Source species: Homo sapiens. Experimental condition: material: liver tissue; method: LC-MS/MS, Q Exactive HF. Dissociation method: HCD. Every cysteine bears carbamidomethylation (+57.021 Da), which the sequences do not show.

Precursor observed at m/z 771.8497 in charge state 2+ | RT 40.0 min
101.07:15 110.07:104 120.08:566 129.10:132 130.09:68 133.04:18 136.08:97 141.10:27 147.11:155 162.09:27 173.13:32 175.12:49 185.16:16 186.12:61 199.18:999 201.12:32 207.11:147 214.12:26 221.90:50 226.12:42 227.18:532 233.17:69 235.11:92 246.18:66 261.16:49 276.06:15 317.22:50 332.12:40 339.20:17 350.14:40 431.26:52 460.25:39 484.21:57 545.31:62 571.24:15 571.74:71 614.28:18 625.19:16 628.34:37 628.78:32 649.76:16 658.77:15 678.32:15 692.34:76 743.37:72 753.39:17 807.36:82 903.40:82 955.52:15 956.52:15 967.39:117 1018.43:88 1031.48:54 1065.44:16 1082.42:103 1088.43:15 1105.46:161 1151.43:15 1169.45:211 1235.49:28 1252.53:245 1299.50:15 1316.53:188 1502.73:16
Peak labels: 120.08 immonium F, 129.10 y(1)-18, 130.09 y(1)-17, 133.04 immonium C(cam), 147.11 y(1), 199.18 a(2), 207.11 int FS-28, 227.18 b(2), 233.17 int IF-28, 235.11 int FS, 246.18 y(2), 261.16 int IF, 276.06 int DC, 317.22 y(3), 332.12 int FSD-18, 350.14 int FSD, 431.26 y(4), 484.21 y(8)^2, 545.31 y(5), 628.34 y(6)-64, 649.76 y(11)-18^2, 658.77 y(11)^2, 692.34 y(6), 743.37 y(7)-64, 807.36 y(7), 903.40 y(8)-64, 967.39 y(8), 1018.43 y(9)-64, 1082.42 y(9), 1105.46 y(10)-64, 1151.43 y(10)-18, 1169.45 y(10), 1252.53 y(11)-64, 1299.50 y(11)-17, 1316.53 y(11)
Likeliest peptide: IIFSDCDM(ox)NNAVK [very high]
Chemical formula: C64H103N17O23S2
Precursor error: -0.4 ppm
Explained intensity: 83%
Cleavages seen: 11 of 12
From protein: 4-trimethylaminobutyraldehyde dehydrogenase (ALDH9A1, P49189)
Protein's organism: Homo sapiens
Neutral mass: 1541.685 Da